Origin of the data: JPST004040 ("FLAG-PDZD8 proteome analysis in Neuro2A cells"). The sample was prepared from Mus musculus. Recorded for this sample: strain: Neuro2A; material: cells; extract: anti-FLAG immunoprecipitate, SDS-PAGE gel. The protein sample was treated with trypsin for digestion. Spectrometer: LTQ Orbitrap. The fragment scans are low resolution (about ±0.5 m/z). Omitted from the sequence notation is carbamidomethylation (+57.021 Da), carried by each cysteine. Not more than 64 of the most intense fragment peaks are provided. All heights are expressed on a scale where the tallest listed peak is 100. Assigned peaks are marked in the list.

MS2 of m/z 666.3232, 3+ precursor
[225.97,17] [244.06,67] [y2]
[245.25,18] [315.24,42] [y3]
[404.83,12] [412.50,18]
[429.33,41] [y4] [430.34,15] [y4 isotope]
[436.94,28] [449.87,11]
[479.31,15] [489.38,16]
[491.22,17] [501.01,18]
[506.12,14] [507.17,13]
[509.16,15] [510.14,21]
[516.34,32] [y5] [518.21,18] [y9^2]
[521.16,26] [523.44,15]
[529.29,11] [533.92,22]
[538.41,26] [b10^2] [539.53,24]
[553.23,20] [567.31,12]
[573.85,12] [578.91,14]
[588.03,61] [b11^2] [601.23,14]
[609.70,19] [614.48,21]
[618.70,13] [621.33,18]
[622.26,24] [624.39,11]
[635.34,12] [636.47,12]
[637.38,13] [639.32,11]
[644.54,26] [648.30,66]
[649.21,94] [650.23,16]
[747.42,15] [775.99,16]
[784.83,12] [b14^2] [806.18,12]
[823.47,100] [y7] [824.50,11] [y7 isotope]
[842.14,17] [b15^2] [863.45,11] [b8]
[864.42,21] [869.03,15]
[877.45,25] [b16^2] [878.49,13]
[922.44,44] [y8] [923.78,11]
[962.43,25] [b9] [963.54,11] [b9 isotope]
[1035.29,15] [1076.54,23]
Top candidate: GSRDNM[+15.9949]SVVLVCFSNAPK
Estimated probability: 90%
Modifications: oxidation on M6; Molecular formula: C83H137N25O28S2; Theoretical neutral mass: 1995.9506 Da; Matched intensity: 38%; Backbone bonds with an ion: 8 of 17; Protein match: Protein phosphatase 1B (Ppm1b, P36993); Protein positions: 283-300; Stretches of unproven order: G1-V8, C12-F13, P17-K18